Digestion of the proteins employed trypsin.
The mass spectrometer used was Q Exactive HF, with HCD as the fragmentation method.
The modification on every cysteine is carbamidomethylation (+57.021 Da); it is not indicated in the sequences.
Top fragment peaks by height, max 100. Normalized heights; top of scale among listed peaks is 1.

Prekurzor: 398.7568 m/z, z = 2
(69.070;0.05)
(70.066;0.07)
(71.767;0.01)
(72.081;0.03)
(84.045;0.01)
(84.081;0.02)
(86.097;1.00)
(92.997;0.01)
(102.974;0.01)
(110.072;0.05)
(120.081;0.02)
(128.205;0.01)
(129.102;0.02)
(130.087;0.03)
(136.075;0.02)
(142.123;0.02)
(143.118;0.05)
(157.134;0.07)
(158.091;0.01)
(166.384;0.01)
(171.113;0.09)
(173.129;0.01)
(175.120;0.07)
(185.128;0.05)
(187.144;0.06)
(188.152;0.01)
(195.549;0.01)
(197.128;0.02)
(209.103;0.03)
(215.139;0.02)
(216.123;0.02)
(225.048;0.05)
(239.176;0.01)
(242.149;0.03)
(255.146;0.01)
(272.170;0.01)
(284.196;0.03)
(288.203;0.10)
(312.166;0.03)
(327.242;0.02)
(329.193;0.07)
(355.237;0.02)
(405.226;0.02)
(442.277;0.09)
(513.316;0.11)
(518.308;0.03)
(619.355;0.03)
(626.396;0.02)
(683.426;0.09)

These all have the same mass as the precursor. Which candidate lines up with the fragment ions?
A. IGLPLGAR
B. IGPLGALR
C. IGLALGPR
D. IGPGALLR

Option C. The counts of b and y ions that match are 6 for A, 5 for B, 10 for C and 5 for D.

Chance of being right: 99%
Assignments: 70.07 imm. P; 86.10 imm. L/I; 143.12 a2; 157.13 int LA-CO; 158.09 y1-NH3; 171.11 b2; 175.12 y1; 185.13 int LA; 242.15 int GLA; 255.15 y2-NH3; 272.17 y2; 284.20 b3; 312.17 y3-NH3; 327.24 a4; 329.19 y3; 355.24 b4; 442.28 y4; 513.32 y5; 626.40 y6; 683.43 y7